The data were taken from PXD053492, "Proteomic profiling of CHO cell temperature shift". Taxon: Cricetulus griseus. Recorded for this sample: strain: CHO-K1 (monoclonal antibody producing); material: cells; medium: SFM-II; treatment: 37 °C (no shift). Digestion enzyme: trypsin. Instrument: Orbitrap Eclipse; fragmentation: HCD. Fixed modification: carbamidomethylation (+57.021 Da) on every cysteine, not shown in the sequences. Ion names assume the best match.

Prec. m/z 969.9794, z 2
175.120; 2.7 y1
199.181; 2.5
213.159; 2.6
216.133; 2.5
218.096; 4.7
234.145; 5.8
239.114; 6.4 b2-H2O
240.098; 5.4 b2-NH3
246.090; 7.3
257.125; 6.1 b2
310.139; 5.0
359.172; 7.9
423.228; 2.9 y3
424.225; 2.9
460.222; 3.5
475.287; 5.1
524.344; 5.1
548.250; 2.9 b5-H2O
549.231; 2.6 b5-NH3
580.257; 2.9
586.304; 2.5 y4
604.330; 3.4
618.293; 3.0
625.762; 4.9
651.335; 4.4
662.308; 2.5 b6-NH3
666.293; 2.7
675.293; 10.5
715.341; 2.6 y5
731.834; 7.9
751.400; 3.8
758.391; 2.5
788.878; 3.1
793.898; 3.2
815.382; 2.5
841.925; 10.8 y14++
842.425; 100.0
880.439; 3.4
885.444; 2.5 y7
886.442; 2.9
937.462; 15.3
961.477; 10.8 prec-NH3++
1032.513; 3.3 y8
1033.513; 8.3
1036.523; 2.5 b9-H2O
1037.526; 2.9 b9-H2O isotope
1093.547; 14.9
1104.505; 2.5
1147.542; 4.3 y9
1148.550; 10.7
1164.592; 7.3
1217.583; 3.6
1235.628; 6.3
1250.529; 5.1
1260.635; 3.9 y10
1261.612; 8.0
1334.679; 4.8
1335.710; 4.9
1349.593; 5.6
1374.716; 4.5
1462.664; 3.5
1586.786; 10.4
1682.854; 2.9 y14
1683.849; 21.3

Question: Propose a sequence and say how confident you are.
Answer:
  QQPPDLLDFAVEYFTR 99%